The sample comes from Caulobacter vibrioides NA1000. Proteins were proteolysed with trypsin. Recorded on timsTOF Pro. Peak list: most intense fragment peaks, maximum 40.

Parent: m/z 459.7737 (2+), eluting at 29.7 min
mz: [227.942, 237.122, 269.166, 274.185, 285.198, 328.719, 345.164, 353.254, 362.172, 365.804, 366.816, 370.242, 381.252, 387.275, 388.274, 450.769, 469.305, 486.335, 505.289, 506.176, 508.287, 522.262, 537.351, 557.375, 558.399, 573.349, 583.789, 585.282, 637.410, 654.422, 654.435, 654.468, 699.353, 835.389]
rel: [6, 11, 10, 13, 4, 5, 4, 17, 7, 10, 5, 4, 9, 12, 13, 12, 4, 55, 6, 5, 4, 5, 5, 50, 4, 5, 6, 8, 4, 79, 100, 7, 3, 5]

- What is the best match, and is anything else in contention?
  TYPAVLVR (prob. 0.99)

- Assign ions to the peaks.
  - y2 +VR, 274.185
- y3 +L, 387.275
- y4 +V, 486.335
- y5 +A, 557.375
- y6 +P, 654.435
- b3 +TYP, 362.172
- y3-NH3, 370.242
- y4-NH3, 469.305
- y6-NH3, 637.410
- a2, 237.122
- prec-H2O++, 450.769
- int. PAVL, 381.252

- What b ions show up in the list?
  b3.

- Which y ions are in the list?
  y2, y3, y4, y5 and y6.